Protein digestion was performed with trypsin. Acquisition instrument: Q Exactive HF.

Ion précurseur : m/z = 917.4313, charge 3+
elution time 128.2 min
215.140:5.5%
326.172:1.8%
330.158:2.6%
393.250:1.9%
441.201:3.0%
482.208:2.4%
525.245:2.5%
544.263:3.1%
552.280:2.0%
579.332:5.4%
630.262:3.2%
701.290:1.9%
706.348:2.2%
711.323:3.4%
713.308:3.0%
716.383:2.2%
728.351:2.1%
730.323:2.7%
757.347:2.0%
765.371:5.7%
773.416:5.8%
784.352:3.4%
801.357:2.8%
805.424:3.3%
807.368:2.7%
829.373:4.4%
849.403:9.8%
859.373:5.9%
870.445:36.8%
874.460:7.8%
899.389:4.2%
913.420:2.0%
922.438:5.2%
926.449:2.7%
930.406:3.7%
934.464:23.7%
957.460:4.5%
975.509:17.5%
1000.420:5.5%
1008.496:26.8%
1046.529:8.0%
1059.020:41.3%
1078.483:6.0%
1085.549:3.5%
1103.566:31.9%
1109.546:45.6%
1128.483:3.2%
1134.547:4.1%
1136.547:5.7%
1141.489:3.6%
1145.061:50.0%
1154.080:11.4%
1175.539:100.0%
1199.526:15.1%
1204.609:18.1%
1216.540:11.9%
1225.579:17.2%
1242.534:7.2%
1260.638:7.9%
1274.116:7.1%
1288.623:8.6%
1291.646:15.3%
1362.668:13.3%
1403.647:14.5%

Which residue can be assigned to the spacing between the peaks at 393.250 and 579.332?
With a residue mass of 186.079, tryptophan (W) matches the gap of 186.082.

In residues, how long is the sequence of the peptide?
Its length is 25 residues.

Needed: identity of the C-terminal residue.
K, that is, lysine.

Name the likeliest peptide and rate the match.
ELTDATFEHDTQASTGATTGHWFVK
Probability correct: 99%

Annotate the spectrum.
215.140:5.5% a(2)
326.172:1.8% b(3)-H2O
330.158:2.6% none
393.250:1.9% y(3)
441.201:3.0% b(4)-H2O
482.208:2.4% none
525.245:2.5% none
544.263:3.1% none
552.280:2.0% y(10)++
579.332:5.4% y(4)
630.262:3.2% none
701.290:1.9% none
706.348:2.2% none
711.323:3.4% none
713.308:3.0% none
716.383:2.2% y(5)
728.351:2.1% none
730.323:2.7% b(13)++
757.347:2.0% none
765.371:5.7% none
773.416:5.8% y(6)
784.352:3.4% none
801.357:2.8% none
805.424:3.3% none
807.368:2.7% none
829.373:4.4% none
849.403:9.8% none
859.373:5.9% none
870.445:36.8% none
874.460:7.8% y(7)
899.389:4.2% none
913.420:2.0% y(17)-H2O++
922.438:5.2% y(17)++
926.449:2.7% none
930.406:3.7% b(18)-NH3++
934.464:23.7% none
957.460:4.5% none
975.509:17.5% y(8)
1000.420:5.5% none
1008.496:26.8% none
1046.529:8.0% y(9)
1059.020:41.3% none
1078.483:6.0% none
1085.549:3.5% y(10)-H2O
1103.566:31.9% y(10)
1109.546:45.6% none
1128.483:3.2% none
1134.547:4.1% none
1136.547:5.7% none
1141.489:3.6% b(10)-H2O
1145.061:50.0% none
1154.080:11.4% none
1175.539:100.0% none
1199.526:15.1% none
1204.609:18.1% y(11)
1216.540:11.9% none
1225.579:17.2% none
1242.534:7.2% b(11)-H2O
1260.638:7.9% none
1274.116:7.1% none
1288.623:8.6% none
1291.646:15.3% y(12)
1362.668:13.3% y(13)
1403.647:14.5% none

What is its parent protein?
Thioredoxin domain-containing protein (BN1205_004650, B9PPS0, Toxoplasma gondii), residues 127 to 151.

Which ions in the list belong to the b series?
b13.